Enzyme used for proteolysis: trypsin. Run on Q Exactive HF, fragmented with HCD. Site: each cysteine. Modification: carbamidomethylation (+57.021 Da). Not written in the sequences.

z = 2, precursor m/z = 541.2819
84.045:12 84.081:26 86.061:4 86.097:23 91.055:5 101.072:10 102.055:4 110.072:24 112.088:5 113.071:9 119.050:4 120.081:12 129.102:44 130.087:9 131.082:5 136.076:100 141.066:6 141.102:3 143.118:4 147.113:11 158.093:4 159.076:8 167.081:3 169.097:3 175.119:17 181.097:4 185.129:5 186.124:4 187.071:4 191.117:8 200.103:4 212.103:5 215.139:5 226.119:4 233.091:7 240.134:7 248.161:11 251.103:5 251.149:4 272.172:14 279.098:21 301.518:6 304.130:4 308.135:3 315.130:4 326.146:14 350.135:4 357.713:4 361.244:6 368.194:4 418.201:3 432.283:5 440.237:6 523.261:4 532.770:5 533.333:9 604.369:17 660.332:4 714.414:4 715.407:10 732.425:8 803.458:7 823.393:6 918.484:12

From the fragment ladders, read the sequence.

Precursor m/z = 541.2819, charge = 2+, neutral mass = 1080.549 Da.

The y series goes from the C-terminus, and its starting value is water plus a proton (19.018):
y1 147.113: +128.095 = K
y2 248.161: +101.048 = T
y3 361.244: +113.083 = L/I
y4 432.283: +71.039 = A
y5 533.333: +101.050 = T
y6 604.369: +71.036 = A
y7 732.425: +128.056 = Q
y8 803.458: +71.033 = A
y9 918.484: +115.026 = possibly D
Remaining mass between the last y ion and MH+: 163.07 = Y

b series (read from the N-terminus; start 1.007, a proton):
b2 279.098: +278.091 = a gap that could be D + Y, or F + M, or M + M(+15.99)
b3 350.135: +71.037 = A

So far the sequence reads Y[115.026]AQATALTK, with masses in place of the unread parts. Each L may be isoleucine.

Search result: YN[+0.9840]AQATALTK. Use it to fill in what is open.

- N[+0.9840]: calculated 115.027, observed 115.026
The whole peptide comes to 1080.545 Da, against 1080.549 measured.

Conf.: 99%
Fragment matches:
84.045 → imm. Q-NH3
84.081 → imm. K-NH3
86.097 → imm. L/I
101.072 → imm. Q
129.102 → y1-H2O
130.087 → y1-NH3
136.076 → imm. Y
147.113 → y1
159.076 → int. N[+0.9840]A-CO
185.129 → int. AL
187.071 → int. N[+0.9840]A
200.103 → int. AQ
215.139 → int. LT
248.161 → y2
251.103 → a2
279.098 → b2
315.130 → int. N[+0.9840]AQ
350.135 → b3
357.713 → y7-H2O++
361.244 → y3
432.283 → y4
532.770 → prec-NH3++
533.333 → y5
604.369 → y6
714.414 → y7-H2O
732.425 → y7
803.458 → y8
918.484 → y9